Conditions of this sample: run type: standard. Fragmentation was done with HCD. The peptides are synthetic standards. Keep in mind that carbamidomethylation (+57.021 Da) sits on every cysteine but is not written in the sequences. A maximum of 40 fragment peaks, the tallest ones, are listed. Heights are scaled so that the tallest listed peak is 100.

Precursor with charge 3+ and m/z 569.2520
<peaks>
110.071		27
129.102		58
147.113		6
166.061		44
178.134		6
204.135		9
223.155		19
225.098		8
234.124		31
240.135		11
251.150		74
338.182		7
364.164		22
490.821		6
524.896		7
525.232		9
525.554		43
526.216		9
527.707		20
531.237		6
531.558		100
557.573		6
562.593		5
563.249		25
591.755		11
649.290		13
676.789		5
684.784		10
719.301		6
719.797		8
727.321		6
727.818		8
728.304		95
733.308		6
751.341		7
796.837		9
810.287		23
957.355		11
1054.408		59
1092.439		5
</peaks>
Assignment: IHSGEKPFGCNDCGK
Posterior probability: 0.99
PTMs: only the fixed ones
Calculated mass: 1704.7348 Da
Precursor error: -0.4 ppm
Bonds covered: 10 of 14
Annotation: {"imm(H)": 110.071, "y1-18": 129.102, "y1": 147.113, "y2": 204.135, "a2": 223.155, "int. HS": 225.098, "b2": 251.150, "b3": 338.182, "y3": 364.164, "y9^2+": 527.707, "y14^3+": 531.558, "parent-18^3+": 563.249, "y10^2+": 591.755, "y12^2+": 684.784, "y13-18^2+": 719.301, "y13-17^2+": 719.797, "y13^2+": 728.304, "y14^2+": 796.837, "y7": 810.287, "y8": 957.355, "y9": 1054.408}